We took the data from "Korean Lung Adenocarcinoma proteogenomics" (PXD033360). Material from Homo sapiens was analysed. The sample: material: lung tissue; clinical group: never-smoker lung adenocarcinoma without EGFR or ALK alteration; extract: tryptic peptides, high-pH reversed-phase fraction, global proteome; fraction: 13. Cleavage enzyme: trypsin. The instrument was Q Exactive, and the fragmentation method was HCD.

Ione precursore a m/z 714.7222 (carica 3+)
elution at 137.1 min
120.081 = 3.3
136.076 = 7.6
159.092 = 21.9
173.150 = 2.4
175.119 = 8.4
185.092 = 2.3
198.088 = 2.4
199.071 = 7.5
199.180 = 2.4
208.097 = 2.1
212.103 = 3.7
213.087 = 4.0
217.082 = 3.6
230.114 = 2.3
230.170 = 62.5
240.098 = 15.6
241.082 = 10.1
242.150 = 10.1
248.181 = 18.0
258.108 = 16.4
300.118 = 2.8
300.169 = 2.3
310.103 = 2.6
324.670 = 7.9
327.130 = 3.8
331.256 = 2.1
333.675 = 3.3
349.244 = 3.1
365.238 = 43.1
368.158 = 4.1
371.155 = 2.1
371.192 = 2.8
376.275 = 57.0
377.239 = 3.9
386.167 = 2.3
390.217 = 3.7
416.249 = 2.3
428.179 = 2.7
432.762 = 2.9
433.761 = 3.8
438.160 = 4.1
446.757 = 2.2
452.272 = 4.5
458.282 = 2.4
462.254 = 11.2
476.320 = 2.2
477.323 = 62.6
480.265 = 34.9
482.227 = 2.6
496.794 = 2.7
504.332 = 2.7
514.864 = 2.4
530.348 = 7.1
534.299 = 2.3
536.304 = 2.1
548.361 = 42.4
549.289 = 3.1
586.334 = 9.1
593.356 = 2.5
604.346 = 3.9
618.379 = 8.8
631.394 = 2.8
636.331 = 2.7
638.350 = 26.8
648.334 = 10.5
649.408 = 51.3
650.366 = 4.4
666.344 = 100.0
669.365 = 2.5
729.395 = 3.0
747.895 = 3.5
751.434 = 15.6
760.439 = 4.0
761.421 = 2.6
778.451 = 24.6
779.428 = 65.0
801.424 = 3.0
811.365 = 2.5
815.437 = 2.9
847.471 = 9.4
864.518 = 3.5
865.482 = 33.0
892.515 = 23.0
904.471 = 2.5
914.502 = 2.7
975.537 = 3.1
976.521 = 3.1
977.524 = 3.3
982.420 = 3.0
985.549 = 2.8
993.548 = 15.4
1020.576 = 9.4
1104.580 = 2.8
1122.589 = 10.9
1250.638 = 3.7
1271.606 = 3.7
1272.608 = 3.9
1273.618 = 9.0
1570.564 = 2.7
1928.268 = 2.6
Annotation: b3 666.344 | b4 779.428 | y2 477.323 | whole tag 230.170 | y1 376.275 | y4 649.408 | a1 365.238 | y3 548.361 | b2 480.265 | y6 865.482 | a3 638.350 | y5 778.451 | b5 892.515 | immonium W 159.092 | internal QE 258.108 | internal QE-18 240.098 | a4 751.434 | y7 993.548 | b2-18 462.254 | y8 1122.589 | b3-18 648.334 | internal LQ 242.150 | b6 1020.576 | y6-18 847.471 | immonium Y 136.076 | internal SE-18 199.071 | y3-18 530.348 | a2 452.272 | internal QEQ-18 368.158 | y5-18 760.439 | y9 1250.638 | internal SE 217.082 | a5 864.518 | y7-17 isotope 977.524 | y7-18 975.537 | y7-17 976.521 | internal LQE 371.192 | y4-18 631.394 | y8-18 1104.580 | b4-18 761.421 | internal QE-28 230.114 | internal QEQ 386.167 | internal WL 300.169
Sequence: (tmt)-YSWLLQEQSETATK(tmt) (prob. 0.99)
Molecular formula: C91[13C]8H154N20[15N]2O30
Precursor error: +1.7 ppm
Backbone bonds with an ion: 12 of 13
Protein match: Interferon-induced GTP-binding protein Mx2 (MX2, P20592)
Taxon: Homo sapiens
Residues the ladder does not order: Y1-S2